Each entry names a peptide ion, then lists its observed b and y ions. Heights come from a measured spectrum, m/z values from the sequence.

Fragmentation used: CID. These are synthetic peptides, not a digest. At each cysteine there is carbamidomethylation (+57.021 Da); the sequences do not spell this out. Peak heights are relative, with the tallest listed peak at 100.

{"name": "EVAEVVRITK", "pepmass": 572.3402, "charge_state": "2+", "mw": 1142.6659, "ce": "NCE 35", "peakList": [[229.118,15,"b(2)"],[248.160,12,"y(2)"],[300.155,13,"b(3)"],[358.245,5,"y(6)++"],[361.245,12,"y(3)"],[392.222,2,"b(7)++"],[422.766,8,"y(7)++"],[429.198,18,"b(4)"],[448.764,4,"b(8)++"],[458.285,100,"y(8)++"],[499.287,7,"b(9)++"],[507.819,29,"y(9)++"],[517.346,44,"y(4)"],[528.266,11,"b(5)"],[616.414,66,"y(5)"],[627.335,5,"b(6)"],[715.482,62,"y(6)"],[783.436,13,"b(7)"],[844.525,38,"y(7)"],[896.520,23,"b(8)"],[915.562,69,"y(8)"],[997.568,30,"b(9)"]]}

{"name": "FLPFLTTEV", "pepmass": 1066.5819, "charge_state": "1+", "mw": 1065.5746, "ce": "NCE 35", "peakList": [[358.213,7,"b(3)"],[449.224,2,"y(4)"],[505.281,7,"b(4)"],[562.308,5,"y(5)"],[618.365,22,"b(5)"],[719.413,24,"b(6)"],[806.429,100,"y(7)"],[820.460,15,"b(7)"],[949.503,90,"b(8)"]]}

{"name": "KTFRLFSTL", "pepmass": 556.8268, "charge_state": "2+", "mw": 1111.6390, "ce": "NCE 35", "peakList": [[230.150,2,"b(2)"],[233.150,34,"y(2)"],[320.182,5,"y(3)"],[397.240,10,"b(6)++"],[440.756,12,"b(7)++"],[442.255,5,"y(7)++"],[467.250,12,"y(4)"],[491.279,46,"b(8)++"],[533.319,24,"b(4)"],[580.334,2,"y(5)"],[646.404,29,"b(5)"],[736.435,7,"y(6)"],[793.472,37,"b(6)"],[880.504,12,"b(7)"],[883.504,46,"y(7)"],[981.552,5,"b(8)"],[984.551,100,"y(8)"]]}

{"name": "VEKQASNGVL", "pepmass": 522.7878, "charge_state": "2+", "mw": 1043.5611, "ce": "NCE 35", "peakList": [[229.118,17,"b(2)"],[231.170,2,"y(2)"],[288.192,2,"y(3)"],[357.213,5,"b(3)"],[402.235,8,"y(4)"],[407.706,10,"b(8)++"],[457.241,100,"b(9)++"],[473.254,4,"y(9)++"],[485.272,9,"b(4)"],[489.267,15,"y(5)"],[556.309,20,"b(5)"],[560.304,7,"y(6)"],[643.341,10,"b(6)"],[688.362,8,"y(7)"],[757.384,9,"b(7)"],[814.405,12,"b(8)"],[816.457,40,"y(8)"],[913.474,23,"b(9)"],[945.500,2,"y(9)"]]}